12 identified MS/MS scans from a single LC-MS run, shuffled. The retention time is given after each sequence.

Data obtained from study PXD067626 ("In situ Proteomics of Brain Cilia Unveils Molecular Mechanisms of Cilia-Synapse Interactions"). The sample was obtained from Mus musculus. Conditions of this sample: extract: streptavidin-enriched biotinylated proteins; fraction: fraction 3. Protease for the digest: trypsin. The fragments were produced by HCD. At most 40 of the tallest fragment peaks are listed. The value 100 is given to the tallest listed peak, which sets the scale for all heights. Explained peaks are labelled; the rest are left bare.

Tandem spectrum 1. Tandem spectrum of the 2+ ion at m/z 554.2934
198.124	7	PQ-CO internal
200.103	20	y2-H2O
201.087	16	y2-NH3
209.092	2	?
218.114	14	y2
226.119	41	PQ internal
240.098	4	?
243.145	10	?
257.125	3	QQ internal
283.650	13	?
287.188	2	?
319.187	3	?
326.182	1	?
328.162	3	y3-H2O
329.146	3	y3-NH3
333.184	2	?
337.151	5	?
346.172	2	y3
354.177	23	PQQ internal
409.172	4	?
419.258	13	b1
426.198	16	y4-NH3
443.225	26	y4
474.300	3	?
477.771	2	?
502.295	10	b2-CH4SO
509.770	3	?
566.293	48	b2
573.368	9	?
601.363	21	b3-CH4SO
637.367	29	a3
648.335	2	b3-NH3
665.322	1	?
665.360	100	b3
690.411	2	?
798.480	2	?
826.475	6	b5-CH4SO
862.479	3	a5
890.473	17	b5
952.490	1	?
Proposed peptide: (tmtpro)-NM(ox)VPQQA
Probability correct: 99%
Retention time: 15.3 min

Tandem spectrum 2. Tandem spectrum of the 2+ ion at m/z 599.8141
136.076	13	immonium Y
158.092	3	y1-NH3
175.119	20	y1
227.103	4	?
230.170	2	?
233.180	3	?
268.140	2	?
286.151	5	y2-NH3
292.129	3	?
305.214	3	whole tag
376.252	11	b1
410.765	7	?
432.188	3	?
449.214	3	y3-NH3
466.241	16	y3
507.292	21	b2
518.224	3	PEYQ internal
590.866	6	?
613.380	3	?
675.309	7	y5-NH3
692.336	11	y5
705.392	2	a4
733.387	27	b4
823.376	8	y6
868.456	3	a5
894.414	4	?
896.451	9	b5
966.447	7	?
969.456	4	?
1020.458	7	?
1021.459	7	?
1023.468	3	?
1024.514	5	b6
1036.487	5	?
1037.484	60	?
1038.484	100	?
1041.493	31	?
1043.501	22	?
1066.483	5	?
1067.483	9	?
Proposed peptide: (tmtpro)-AMPEYQR
Probability correct: 98%
Retention time: 22.2 min

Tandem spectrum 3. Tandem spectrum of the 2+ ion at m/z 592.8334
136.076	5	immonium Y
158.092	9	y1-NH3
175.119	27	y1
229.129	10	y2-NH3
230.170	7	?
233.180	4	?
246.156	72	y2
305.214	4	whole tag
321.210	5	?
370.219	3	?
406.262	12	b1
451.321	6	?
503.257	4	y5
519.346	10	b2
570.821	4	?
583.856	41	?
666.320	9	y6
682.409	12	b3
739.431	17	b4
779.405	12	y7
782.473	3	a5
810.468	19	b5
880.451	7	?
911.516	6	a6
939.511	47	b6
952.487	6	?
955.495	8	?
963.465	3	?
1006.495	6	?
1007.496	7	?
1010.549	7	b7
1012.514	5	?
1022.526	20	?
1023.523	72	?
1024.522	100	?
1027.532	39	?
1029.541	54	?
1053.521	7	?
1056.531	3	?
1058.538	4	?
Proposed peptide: (tmtpro)-TIYGAEAR
Probability correct: 99%
Retention time: 22.6 min

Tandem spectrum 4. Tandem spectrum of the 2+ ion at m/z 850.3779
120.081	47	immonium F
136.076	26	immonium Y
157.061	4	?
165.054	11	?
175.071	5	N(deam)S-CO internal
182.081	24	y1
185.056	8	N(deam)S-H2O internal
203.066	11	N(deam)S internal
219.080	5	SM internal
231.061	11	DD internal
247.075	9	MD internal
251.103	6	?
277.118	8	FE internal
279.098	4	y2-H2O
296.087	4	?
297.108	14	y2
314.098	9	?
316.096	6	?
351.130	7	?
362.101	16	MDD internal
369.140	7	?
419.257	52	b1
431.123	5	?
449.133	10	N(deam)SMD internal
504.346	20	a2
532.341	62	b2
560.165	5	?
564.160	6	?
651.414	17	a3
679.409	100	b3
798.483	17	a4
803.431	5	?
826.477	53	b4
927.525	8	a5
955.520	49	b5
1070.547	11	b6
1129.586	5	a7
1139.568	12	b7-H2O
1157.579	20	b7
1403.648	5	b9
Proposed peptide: (tmtpro)-NIFFEN(deam)SMDDY
Probability correct: 99%
Retention time: 77.2 min

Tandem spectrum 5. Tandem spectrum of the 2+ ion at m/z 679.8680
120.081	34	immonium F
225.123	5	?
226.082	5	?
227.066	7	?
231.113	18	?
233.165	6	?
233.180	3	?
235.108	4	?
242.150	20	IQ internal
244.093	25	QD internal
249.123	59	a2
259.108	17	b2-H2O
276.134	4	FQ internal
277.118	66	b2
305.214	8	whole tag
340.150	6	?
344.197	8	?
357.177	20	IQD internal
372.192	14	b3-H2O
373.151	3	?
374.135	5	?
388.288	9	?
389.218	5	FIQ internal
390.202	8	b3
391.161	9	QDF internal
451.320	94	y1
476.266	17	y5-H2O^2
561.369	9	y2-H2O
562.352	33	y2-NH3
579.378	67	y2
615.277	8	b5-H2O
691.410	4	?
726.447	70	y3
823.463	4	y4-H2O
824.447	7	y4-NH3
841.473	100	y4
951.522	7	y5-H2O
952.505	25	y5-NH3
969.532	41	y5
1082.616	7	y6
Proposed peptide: EFIQDFQK(tmtpro)
Probability correct: 99%
Retention time: 52.2 min

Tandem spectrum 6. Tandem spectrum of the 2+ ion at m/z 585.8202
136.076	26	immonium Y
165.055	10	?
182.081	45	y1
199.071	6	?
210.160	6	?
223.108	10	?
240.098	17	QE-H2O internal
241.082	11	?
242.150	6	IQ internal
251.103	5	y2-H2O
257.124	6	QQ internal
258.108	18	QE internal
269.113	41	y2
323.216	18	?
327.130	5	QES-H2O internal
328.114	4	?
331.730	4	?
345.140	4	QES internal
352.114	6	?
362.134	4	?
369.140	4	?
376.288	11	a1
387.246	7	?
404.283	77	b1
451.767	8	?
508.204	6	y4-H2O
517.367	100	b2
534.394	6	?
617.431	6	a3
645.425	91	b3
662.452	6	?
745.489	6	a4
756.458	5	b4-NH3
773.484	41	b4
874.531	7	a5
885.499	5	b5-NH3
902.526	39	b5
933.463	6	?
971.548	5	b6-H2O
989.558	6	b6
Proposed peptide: (tmtpro)-VIQQESY
Probability correct: 99%
Retention time: 36.4 min

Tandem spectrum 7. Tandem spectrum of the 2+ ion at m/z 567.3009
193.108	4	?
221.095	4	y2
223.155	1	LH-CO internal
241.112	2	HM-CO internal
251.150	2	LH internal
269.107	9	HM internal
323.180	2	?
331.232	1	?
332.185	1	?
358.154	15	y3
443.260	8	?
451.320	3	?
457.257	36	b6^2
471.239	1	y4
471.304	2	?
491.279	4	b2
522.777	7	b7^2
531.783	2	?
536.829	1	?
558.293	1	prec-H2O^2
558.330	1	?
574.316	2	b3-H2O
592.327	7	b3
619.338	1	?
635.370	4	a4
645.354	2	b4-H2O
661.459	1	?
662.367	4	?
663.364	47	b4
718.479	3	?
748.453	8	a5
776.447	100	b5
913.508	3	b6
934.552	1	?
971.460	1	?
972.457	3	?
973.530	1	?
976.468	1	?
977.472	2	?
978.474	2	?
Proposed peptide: (tmtpro)-GETALHMA
Probability correct: 99%
Retention time: 31.6 min

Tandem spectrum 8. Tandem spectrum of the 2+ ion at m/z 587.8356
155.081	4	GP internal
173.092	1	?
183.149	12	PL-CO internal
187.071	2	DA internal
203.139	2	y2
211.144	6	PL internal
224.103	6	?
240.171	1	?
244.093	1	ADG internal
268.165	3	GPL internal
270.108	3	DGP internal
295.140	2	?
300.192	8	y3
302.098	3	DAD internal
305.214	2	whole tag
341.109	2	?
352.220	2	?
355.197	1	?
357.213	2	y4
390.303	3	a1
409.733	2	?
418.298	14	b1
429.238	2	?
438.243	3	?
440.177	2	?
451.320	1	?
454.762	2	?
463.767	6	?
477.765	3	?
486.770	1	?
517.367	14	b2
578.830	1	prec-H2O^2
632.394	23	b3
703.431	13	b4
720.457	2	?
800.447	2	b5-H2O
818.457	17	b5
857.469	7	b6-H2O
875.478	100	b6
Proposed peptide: (tmtpro)-LVDADGPLA
Probability correct: 99%
Retention time: 65.2 min

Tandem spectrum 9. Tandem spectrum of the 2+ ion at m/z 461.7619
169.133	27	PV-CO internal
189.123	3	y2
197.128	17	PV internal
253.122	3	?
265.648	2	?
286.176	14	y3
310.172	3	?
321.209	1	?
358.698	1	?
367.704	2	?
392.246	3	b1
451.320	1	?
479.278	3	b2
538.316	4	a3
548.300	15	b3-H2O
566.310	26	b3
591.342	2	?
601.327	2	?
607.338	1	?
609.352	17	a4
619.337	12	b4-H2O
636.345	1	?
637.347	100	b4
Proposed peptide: (tmtpro)-SSSAPVA
Probability correct: 98%
Retention time: 15.3 min

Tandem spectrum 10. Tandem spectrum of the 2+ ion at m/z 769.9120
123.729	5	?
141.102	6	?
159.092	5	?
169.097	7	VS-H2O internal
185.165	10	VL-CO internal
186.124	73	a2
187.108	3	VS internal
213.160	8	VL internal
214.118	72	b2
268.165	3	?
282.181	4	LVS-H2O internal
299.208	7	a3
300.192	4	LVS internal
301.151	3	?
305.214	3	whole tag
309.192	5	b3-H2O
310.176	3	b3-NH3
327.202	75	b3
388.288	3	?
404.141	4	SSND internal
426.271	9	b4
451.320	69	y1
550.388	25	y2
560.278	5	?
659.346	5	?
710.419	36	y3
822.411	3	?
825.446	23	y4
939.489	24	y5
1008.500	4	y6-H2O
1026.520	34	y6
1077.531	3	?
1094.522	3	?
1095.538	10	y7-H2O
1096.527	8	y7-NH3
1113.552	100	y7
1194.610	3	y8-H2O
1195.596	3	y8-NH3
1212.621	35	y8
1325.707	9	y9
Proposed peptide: NVLVSSNDC(cam)VK(tmtpro)
Probability correct: 99%
Retention time: 32.0 min

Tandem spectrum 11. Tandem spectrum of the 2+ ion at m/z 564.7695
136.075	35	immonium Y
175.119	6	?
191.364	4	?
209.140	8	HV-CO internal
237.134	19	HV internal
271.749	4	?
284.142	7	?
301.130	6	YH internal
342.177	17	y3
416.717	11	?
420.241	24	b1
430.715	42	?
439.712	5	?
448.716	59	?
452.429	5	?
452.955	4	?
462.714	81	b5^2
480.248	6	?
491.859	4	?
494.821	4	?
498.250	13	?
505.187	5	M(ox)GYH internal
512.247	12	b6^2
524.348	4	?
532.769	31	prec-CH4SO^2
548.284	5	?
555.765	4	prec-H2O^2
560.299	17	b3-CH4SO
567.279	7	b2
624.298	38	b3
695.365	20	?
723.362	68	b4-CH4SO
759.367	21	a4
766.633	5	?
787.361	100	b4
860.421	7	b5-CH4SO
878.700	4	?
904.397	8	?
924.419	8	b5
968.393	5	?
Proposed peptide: (tmtpro)-DM(ox)GYHVS
Probability correct: 99%
Retention time: 13.8 min

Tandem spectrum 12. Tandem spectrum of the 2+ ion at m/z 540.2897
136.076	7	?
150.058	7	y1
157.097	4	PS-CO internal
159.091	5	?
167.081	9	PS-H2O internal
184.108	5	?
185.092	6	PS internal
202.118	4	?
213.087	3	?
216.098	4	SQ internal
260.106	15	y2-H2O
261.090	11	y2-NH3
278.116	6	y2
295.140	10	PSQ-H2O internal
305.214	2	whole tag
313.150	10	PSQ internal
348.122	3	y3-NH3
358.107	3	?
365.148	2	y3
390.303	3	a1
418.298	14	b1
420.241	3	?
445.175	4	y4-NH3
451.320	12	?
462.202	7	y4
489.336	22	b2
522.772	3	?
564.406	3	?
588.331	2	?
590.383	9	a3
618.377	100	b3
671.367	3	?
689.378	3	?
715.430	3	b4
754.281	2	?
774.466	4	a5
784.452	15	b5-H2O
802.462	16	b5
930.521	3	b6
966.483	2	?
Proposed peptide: (tmtpro)-LAEPSQM
Probability correct: 99%
Retention time: 41.9 min